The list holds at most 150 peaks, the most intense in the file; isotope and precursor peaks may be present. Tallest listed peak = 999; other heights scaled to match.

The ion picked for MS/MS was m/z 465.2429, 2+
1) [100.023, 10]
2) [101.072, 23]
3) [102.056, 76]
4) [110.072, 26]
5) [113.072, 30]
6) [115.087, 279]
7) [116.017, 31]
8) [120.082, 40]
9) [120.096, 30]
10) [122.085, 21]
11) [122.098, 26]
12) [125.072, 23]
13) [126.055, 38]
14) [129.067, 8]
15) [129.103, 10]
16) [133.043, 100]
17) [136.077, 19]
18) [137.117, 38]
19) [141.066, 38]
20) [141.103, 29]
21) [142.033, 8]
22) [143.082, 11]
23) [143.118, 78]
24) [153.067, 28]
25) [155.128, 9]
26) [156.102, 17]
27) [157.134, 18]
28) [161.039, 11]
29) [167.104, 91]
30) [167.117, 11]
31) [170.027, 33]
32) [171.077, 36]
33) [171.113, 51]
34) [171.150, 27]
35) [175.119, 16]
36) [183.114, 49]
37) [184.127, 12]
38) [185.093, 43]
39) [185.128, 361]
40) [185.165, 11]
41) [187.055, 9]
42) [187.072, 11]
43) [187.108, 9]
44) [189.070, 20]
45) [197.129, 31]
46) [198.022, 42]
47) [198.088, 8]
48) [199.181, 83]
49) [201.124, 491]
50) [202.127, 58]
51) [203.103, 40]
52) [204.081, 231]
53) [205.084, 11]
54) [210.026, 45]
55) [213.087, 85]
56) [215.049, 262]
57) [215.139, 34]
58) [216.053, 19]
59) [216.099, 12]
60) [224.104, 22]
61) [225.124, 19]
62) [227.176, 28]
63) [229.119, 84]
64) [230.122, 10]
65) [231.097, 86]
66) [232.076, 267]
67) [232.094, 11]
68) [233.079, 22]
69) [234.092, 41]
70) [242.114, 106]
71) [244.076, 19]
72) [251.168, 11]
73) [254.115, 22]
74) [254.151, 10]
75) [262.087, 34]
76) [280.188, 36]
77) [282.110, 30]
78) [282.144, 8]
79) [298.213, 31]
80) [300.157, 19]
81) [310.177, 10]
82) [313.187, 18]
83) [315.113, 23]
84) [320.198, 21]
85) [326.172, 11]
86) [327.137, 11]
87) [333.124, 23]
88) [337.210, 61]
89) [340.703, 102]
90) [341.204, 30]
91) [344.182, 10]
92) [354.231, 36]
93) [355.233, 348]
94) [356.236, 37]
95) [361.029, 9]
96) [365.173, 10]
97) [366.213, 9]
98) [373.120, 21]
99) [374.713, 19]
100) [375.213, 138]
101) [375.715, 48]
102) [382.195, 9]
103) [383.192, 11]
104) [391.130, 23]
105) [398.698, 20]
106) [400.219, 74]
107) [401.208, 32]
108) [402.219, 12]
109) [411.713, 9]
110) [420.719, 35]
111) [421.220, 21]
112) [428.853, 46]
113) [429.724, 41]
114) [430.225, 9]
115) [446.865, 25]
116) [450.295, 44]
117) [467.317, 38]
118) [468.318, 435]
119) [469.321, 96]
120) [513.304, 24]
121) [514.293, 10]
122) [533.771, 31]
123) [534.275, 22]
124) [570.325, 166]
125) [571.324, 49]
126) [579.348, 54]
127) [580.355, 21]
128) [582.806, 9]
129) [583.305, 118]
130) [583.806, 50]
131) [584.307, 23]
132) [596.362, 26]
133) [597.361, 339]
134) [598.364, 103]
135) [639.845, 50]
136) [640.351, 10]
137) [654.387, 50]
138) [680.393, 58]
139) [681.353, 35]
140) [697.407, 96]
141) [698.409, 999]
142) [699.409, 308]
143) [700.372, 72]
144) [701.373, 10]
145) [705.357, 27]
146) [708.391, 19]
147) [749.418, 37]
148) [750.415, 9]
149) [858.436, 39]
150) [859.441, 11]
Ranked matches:
1. AC[+57.0215]TELGIR[+10.0083] (99%)
PTMs: carbamidomethylation on C2 and a heavy SILAC label on R8; Elemental formula: C31[13C]6H66N8[15N]4O13S; Monoisotopic mass: 928.4676 Da; Cleavages seen: 7 of 7; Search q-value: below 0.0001; Protein: Pyruvate carboxylase, mitochondrial (PC, P11498)
Assigned peaks:
102.056  Imm-E
133.043  Imm-C(cam)
143.118  internal LG-CO
167.117  y1-H2O
171.113  internal LG
185.128  y1
203.103  internal TE-CO
204.081  a2
205.084  a2 13C
213.087  internal TE-H2O
231.097  internal TE
232.076  b2
233.079  b2 13C
234.092  internal C[+57.0215]T-CO
244.076  internal C[+57.0215]T-H2O
262.087  internal C[+57.0215]T
282.144  internal ELG-H2O
298.213  y2
300.157  internal ELG
315.113  b3-H2O
326.172  internal TEL-H2O
333.124  b3
340.703  y6-H2O++
341.204  y6-H2O++ 13C
344.182  internal TEL
355.233  y3
356.236  y3 13C
373.120  internal C[+57.0215]TE-H2O
391.130  internal C[+57.0215]TE
420.719  y7-H2O++
421.220  y7-H2O++ 13C
429.724  y7++
430.225  y7++ 13C
468.318  y4
469.321  y4 13C
579.348  y5-H2O
580.355  y5-H2O 13C
597.361  y5
598.364  y5 13C
680.393  y6-H2O
698.409  y6
699.409  y6 13C
858.436  y7
859.441  y7 13C

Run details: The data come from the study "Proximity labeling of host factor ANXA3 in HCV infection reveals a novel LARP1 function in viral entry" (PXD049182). Sample details: organism: Homo sapiens; hepatitis C virus; strain: Huh7.5; material: cell lysate streptavidin pull-down; extract: biotinylated proteins, streptavidin enrichment, in-gel trypsin digest. Digestion: trypsin. Instrument = Q Exactive; fragmentation = HCD.